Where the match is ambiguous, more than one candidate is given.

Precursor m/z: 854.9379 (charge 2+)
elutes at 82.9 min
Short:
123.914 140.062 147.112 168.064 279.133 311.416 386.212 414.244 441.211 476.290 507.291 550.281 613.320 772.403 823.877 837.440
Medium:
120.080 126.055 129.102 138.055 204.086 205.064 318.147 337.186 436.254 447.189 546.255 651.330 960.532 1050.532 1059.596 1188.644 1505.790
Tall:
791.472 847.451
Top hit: M[+15.9949]GLEVIPVTSTTNK, carrying O-linked sugar of composition HexNAc1 (+203.079 Da) at an undetermined site [high, 90%]
Precursor neutral mass: 1707.861 Da
Ion assignments: y1-H2O at 129.102 | HexNAc fragment oxonium at 138.055 | y1 at 147.112 | HexNAc-2H2O oxonium at 168.064 | HexNAc oxonium at 204.086 | b2 at 205.064 | b3 at 318.147 | b4 at 447.189 | b5 at 546.255 | y5 at 550.281 | y6 at 651.330 | y8 at 847.451 | y9 at 960.532 | y10 at 1059.596 | y11 at 1188.644 | Y0 at 1505.790

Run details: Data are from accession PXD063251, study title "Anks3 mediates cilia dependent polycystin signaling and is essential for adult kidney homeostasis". The analysed material came from Mus musculus. Proteolysis: trypsin. The mass spectrometer used for acquisition was Q Exactive Plus.